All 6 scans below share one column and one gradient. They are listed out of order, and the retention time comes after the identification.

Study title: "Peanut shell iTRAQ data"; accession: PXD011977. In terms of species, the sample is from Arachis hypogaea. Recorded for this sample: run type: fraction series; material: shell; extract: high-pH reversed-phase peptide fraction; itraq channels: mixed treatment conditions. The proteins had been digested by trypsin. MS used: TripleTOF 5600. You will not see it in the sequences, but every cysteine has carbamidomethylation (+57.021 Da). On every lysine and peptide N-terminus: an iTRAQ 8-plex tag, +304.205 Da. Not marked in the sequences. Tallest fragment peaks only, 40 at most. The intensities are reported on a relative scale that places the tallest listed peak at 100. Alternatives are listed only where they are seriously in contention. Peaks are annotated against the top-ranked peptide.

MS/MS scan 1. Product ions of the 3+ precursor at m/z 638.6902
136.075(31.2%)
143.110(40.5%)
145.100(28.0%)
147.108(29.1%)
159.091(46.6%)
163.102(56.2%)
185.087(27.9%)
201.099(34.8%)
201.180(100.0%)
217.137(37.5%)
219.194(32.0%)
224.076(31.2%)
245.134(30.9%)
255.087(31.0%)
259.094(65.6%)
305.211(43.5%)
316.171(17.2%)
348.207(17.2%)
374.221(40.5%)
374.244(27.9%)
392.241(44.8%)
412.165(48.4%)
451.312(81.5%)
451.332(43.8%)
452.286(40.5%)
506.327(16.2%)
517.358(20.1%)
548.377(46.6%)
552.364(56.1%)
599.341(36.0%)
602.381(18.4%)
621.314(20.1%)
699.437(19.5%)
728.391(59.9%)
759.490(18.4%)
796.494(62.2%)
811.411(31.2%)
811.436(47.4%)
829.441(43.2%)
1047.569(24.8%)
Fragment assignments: 451.312 [y1], 552.364 [y2], 699.437 [y3], 796.494 [y4], 452.286 [b1], 599.341 [b2], 728.391 [b3], 829.441 [b4], 811.436 [b4-H2O], 305.211 [cleaved tag]
Rank 1: FFETFAAPFTK 99%
RT (min): 49.1

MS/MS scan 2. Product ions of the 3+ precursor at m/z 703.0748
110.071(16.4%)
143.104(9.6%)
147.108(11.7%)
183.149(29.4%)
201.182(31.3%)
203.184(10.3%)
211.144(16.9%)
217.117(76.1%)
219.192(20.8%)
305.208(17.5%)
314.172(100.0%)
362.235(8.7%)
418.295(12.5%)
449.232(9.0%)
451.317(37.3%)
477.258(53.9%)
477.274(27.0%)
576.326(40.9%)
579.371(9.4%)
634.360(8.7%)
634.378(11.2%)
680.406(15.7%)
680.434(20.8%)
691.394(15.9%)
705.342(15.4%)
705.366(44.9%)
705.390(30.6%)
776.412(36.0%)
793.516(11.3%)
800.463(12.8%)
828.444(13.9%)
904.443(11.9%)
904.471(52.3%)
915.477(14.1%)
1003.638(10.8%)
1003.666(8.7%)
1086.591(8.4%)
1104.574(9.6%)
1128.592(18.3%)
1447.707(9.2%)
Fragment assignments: 451.317 [y1], 579.371 [y2], 680.434 [y3], 793.516 [y4], 1003.638 [y6], 362.235 [b1], 477.258 [b2], 576.326 [b3], 705.366 [b4], 776.412 [b5], 904.471 [b6], 1104.574 [b8], 1086.591 [b8-H2O]
Rank 1: GDVEAQLSPILTQK 99%
RT (min): 27.3

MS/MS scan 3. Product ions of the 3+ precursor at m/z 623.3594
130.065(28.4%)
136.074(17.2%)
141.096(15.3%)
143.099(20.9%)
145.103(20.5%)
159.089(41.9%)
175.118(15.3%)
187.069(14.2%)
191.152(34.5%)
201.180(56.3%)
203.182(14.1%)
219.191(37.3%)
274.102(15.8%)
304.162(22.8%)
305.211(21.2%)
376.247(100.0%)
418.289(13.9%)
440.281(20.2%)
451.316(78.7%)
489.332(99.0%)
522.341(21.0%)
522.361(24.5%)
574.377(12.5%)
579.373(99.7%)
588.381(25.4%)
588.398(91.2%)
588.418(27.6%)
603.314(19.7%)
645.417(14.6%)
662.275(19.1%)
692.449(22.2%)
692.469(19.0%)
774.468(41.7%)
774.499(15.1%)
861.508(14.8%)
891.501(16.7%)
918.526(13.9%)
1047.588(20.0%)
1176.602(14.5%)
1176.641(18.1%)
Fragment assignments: 451.316 [y1], 522.361 [y2], 579.373 [y3], 692.449 [y4], 376.247 [b1], 489.332 [b2], 588.398 [b3], 774.468 [b4], 861.508 [b5], 918.526 [b6], 1047.588 [b7], 1176.602 [b8], 187.069 [internal GE], 274.102 [internal SGE], 159.089 [Imm-W], 305.211 [cleaved tag]
Rank 1: AIVWSGEELGAK 99%
RT (min): 26.0

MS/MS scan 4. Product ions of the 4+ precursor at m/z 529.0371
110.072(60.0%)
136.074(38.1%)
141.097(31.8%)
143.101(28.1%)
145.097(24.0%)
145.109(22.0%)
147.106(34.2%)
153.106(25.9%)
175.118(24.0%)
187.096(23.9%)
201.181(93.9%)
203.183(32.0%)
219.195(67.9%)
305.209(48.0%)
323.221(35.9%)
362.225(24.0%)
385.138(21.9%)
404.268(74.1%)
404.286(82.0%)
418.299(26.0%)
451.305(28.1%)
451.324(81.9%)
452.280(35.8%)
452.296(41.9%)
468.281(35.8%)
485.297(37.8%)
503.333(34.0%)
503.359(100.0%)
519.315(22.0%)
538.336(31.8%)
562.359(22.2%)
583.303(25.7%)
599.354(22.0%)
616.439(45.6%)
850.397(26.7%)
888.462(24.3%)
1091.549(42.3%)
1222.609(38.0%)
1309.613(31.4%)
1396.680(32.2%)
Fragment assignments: 175.118 [y1], 485.297 [y4], 1091.549 [y10], 1222.609 [y11], 1309.613 [y12], 1396.680 [y13], 404.286 [b1], 503.359 [b2], 616.439 [b3], 583.303 [y5-NH3], 136.074 [Imm-Y]
Rank 1: VVLTSSMAAVSYDGRPR 99%
RT (min): 23.7

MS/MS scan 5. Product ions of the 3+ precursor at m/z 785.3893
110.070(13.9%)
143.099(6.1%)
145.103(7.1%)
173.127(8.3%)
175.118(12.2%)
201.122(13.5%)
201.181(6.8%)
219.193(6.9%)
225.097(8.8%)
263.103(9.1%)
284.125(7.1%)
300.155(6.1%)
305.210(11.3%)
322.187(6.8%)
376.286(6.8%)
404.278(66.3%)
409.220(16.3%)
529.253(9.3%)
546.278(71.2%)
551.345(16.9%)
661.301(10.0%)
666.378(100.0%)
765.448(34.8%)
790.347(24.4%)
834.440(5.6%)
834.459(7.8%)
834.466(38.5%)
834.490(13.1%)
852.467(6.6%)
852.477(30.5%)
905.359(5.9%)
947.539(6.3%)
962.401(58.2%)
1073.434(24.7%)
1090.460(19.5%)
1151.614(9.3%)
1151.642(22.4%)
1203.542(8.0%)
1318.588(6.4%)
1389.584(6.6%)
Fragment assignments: 175.118 [y1], 322.187 [y2], 409.220 [y3], 546.278 [y4], 661.301 [y5], 790.347 [y6], 905.359 [y7], 962.401 [y8], 1090.460 [y9], 1203.542 [y10], 1318.588 [y11], 1389.584 [y12], 404.278 [b1], 551.345 [b2], 666.378 [b3], 765.448 [b4], 852.477 [b5], 1151.614 [b8], 529.253 [y4-NH3], 1073.434 [y9-NH3], 834.466 [b5-H2O], 947.539 [b6-H2O], 376.286 [a1], 173.127 [internal SL-CO], 201.122 [internal SL], 225.097 [internal HS], 263.103 [internal FD], 300.155 [internal LAD], 110.070 [Imm-H], 305.210 [cleaved tag]
Rank 1: VFDVSLADLQGDEDHSFR 99%
RT (min): 42.1

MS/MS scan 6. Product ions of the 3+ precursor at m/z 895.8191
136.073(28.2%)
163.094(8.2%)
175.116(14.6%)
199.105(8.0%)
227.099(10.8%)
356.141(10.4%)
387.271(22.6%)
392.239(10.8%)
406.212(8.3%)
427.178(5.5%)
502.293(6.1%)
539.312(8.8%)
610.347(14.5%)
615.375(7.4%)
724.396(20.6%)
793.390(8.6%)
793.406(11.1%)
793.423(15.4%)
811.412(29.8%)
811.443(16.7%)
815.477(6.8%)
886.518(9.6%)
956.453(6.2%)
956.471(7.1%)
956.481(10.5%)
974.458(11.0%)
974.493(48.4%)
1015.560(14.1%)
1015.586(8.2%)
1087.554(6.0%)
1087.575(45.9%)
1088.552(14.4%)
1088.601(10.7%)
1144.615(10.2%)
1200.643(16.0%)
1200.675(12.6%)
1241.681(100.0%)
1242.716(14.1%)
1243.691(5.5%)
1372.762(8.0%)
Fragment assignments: 175.116 [y1], 387.271 [y3], 502.293 [y4], 615.375 [y5], 886.518 [y8], 1015.586 [y9], 1144.615 [y10], 1241.681 [y11], 392.239 [b1], 539.312 [b2], 610.347 [b3], 724.396 [b4], 811.412 [b5], 974.493 [b6], 1087.575 [b7], 1200.643 [b8], 793.423 [b5-H2O], 956.481 [b6-H2O], 199.105 [internal PE-CO], 227.099 [internal PE], 356.141 [internal PEE], 427.178 [internal PEEA], 136.073 [Imm-Y]
Rank 1: SFANSYLLLMPEEASLLDLVR 99%
RT (min): 60.4